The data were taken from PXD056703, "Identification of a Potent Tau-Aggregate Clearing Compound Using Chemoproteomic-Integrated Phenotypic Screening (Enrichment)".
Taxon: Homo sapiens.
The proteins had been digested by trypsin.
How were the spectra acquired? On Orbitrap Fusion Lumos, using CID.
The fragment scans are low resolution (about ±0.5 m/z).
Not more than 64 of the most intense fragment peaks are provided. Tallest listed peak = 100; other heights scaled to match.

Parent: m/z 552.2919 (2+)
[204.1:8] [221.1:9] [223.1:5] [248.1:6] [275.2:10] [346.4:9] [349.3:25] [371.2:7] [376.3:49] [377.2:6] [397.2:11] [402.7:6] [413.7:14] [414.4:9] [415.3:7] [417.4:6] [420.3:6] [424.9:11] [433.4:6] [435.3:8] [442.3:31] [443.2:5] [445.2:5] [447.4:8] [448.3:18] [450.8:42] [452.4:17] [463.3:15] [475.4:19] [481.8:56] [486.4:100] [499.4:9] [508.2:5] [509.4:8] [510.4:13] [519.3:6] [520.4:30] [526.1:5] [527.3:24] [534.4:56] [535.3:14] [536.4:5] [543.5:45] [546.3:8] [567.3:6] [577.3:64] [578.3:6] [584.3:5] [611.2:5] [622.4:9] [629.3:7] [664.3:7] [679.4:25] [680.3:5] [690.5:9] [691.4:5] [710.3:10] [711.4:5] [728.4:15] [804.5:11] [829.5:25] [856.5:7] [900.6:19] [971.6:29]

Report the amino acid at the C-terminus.
K (lysine).

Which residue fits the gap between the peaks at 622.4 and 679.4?
Difference 57.0, in line with glycine (G) (residue mass 57.0).

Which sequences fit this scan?
GYGFGM(+15.99)VK(+229.16) - 99%

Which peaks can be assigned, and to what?
b_2+ at 221.1, y_1+ at 376.3, y_1+ M+1 at 377.2, a_4+ at 397.2, y_5++ at 413.7, y_6++ at 442.3, y_2+ at 475.4, prec-H2O++ at 543.5, b_6-H2O+ at 611.2, y_3+ at 622.4, b_6+ at 629.3, y_4+ at 679.4, y_4+ M+1 at 680.3, b_7-H2O+ at 710.3, b_7-H2O+ M+1 at 711.4, b_7+ at 728.4